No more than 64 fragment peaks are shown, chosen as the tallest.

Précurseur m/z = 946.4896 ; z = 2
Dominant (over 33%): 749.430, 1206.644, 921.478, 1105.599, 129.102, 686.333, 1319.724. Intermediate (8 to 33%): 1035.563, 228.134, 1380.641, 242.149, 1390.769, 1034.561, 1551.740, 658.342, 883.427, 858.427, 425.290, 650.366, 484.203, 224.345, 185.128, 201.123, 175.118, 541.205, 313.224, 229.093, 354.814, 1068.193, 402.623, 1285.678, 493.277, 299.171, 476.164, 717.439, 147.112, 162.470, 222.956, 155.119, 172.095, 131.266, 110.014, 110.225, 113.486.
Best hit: KDEEAITALGN[+0.9840]VYLAQR 98%
Modified residues: deamidation on N11
Formula: C82H134N22O29
Calculated monoisotopic mass: 1890.9687 Da
Bonds covered: 9 of 16
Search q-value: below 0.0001
Identified fragments:
175.12  y1
185.13  int(AI)
242.15  int(ALG)
484.20  b4-H2O
650.37  y5
658.34  a6
686.33  b6
749.43  y6
858.43  b8
921.48  y8
1034.56  y9
1035.56  y9 isotope
1105.60  y10
1206.64  y11
1319.72  y12
1390.77  y13

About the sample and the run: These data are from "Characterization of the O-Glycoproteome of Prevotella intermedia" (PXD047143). Origin (species): Prevotella intermedia ATCC 25611 = DSM 20706. Digest: trypsin. Source instrument: Orbitrap Fusion Lumos.